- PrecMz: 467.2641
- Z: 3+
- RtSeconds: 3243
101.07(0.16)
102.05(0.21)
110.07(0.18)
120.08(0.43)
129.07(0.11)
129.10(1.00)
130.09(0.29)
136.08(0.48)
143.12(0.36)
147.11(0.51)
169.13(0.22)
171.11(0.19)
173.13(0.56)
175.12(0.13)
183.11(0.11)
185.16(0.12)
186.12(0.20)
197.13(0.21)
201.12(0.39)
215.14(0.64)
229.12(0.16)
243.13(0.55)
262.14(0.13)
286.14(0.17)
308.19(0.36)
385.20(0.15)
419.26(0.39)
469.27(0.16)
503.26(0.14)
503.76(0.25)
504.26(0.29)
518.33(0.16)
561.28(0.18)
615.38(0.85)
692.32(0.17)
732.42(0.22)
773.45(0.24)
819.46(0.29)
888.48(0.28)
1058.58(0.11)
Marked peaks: {"147.11": "y1", "419.26": "y4", "518.33": "y5", "615.38": "y6", "308.19": "y6(2+)", "773.45": "y8", "888.48": "y9", "1058.58": "y11", "243.13": "b2", "129.10": "y1-H2O", "130.09": "y1-NH3", "215.14": "a2", "286.14": "EVG internal", "385.20": "VGLD internal", "469.27": "PVSGK internal", "102.05": "immonium E"}
Sequence: IEVGLDGTPVSGKK
How sure: near certain, 99%
Could also be: n/a
Modified residues: none
Backbone bonds with an ion: 8 of 13
Precursor neutral mass: 1398.770 Da

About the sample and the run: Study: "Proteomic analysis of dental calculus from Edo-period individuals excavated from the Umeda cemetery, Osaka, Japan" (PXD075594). The sample: organism: Homo sapiens; material: dental calculus (archaeological). Digestion protease: trypsin. Spectra from Q Exactive Plus, fragmentation method HCD.